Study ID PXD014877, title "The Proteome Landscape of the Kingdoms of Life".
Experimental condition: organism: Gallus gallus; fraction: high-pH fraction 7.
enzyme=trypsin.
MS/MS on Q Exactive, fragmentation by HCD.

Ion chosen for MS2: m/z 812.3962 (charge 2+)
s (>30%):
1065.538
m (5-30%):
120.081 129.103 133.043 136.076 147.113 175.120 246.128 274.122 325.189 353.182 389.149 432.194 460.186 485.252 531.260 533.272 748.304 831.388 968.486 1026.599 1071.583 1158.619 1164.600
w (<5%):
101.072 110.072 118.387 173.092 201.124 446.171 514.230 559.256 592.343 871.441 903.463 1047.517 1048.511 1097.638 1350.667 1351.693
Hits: {"C[Carbamidomethyl]LDAVPPSAIDYFR": "near certain"}
Formula: C73H110N18O22S
Mass error: +1.0 ppm
Matched intensity: 71%
Bond coverage: 7 of 13
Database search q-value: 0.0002
Protein: Nucleolar RNA helicase 2 (LOC423693, A0A8V0ZTR5)
Residues: 517-530
Taxon: Gallus gallus
Residues whose order the peaks leave open: C1-L2, P7-D11, Y12-F13
Peak annotations: {"F immonium": 120.081, "a1": 133.043, "Y immonium": 136.076, "y1": 175.120, "a2": 246.128, "b2": 274.122, "int PPSA": 353.182, "b3": 389.149, "a4": 432.194, "b4": 460.186, "y3": 485.252, "a5": 531.260, "y9 2+": 533.272, "b5": 559.256, "y8": 968.486, "y9-H2O": 1047.517, "y9-NH3": 1048.511, "y9": 1065.538, "y10": 1164.600, "y12": 1350.667}